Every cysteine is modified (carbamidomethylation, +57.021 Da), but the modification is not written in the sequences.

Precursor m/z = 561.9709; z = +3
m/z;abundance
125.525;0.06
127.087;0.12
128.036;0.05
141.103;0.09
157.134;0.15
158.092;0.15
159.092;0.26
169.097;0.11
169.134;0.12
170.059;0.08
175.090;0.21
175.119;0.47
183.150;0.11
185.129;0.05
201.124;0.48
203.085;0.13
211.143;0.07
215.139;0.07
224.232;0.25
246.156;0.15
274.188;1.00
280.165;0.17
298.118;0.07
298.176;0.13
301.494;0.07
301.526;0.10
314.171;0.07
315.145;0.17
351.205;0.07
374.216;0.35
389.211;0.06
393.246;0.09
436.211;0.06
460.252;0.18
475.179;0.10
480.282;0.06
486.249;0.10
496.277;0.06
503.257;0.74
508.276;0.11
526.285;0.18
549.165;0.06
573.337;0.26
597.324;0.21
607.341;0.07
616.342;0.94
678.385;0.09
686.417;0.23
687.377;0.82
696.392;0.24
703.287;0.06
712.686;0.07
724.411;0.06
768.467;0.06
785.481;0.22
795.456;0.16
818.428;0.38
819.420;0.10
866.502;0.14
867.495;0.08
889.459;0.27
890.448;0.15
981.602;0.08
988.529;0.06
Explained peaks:
* 175.119 = y1 +R
* 274.188 = y2 +V
* 389.211 = y3 +D
* 460.252 = y4 +A
* 573.337 = y5 +L
* 686.417 = y6 +L
* 785.481 = y7 +V
* 393.246 = y7 2+
* 981.602 = y9 +PV
* 703.287 = b5
* 158.092 = y1-NH3
* 768.467 = y7-NH3
* 201.124 = a2
* 159.092 = imm. W
Assignment: DIWQCPVVLLADVR
Probability correct: 98%
Chemical formula: C76H122N20O21S | Calculated mass: 1682.8814 Da | Mass error: +5.6 ppm | Bonds covered: 8 of 13 | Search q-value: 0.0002 | Taxon: Streptomyces peucetius | Measured neutral mass: 1682.891 Da
Probable second peptide in the scan: APLSIDVVAMALEQAR (3+), giving b2 169.097, y2 246.156, y3 374.216, y4 503.257, b6 597.324, y5 616.342, y6 687.377, b7 696.392, b8 795.456, b9 866.502, y8 889.459, y9 988.529

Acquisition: Taxon: Streptomyces peucetius subsp. caesius. The enzyme used for digestion was trypsin. The instrument was Q Exactive HF, and the fragmentation method was HCD.